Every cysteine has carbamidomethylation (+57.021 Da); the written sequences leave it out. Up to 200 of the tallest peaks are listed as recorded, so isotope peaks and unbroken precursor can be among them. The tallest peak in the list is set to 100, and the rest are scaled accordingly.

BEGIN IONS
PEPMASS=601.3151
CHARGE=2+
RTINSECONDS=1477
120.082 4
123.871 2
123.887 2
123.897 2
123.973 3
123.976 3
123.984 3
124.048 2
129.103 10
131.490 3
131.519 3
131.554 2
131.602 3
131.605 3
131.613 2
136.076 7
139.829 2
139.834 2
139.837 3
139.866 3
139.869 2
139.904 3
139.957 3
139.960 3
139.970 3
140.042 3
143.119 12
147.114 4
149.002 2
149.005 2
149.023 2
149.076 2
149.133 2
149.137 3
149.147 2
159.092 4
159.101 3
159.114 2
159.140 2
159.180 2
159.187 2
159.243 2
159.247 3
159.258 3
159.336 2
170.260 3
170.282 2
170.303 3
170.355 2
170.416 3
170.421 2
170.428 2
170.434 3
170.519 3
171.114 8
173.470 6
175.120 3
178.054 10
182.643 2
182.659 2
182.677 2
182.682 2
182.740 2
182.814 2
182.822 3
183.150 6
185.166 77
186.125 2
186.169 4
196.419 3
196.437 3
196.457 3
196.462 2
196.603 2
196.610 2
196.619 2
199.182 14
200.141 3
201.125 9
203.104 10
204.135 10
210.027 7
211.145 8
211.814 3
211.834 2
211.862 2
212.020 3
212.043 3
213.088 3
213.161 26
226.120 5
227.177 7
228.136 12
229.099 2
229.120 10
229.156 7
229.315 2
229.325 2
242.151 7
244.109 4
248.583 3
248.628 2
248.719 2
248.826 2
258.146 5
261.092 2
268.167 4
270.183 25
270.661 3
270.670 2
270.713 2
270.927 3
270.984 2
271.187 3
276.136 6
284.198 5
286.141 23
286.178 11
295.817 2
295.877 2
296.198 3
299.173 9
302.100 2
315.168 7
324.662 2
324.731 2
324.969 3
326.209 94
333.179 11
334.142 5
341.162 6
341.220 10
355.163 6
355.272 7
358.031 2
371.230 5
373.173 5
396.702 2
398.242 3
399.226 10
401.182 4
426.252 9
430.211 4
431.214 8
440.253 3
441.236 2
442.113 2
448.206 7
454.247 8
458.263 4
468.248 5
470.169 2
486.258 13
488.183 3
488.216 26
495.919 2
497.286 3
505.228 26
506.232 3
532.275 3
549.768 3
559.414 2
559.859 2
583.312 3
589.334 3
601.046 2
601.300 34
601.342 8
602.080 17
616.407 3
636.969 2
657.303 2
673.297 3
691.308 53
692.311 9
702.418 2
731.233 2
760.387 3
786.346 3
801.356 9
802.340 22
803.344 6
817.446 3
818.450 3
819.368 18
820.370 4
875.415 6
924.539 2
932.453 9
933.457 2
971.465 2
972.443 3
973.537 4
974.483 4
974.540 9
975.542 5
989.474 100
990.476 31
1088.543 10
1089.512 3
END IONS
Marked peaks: 129.103 y1-H2O, 143.119 int(GL-CO), 147.114 y1, 159.092 imm(W), 171.114 int(GL), 185.166 a2, 186.125 y2-H2O, 186.169 a2 isotope, 204.135 y2, 213.161 b2, 242.151 int(LQ), 244.109 y5-H2O^2+, 270.183 b3, 299.173 int(GLQ), 302.100 int(GDE), 315.168 y3-H2O, 333.179 y3, 398.242 int(VGLQ), 401.182 y7-H2O^2+, 448.206 y4, 488.183 int(WGDE), 505.228 y5, 506.232 y5 isotope, 673.297 y6-H2O, 691.308 y6, 692.311 y6 isotope, 801.356 y7-H2O, 802.340 y7-NH3, 803.344 y7-NH3 isotope, 819.368 y7, 820.370 y7 isotope, 932.453 y8, 933.457 y8 isotope, 971.465 y9-H2O, 972.443 y9-NH3, 989.474 y9, 990.476 y9 isotope, 1088.543 y10
Best match: LVGLQWGDEGK
Probability correct: 0.99
Formula: C54H84N14O17; Theoretical neutral mass: 1200.6139 Da; Precursor error: +1.5 ppm; Matched intensity: 41%; Cleavages seen: 10 of 10; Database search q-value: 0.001; From protein: Adenylosuccinate synthetase (purA, Q1PYE7); Measured neutral mass: 1200.616 Da; Termini: one end was not made by the enzyme

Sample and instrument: Taxon: Candidatus Kuenenia stuttgartensis. Recorded for this sample: run type: fraction series; strain: CSTR1; material: cell extract; extract: size exclusion fraction F17 (0.5 mL); fraction: F17. Peptides were generated by digestion with trypsin. For these measurements the instrument was Orbitrap Fusion and fragmentation was done by HCD.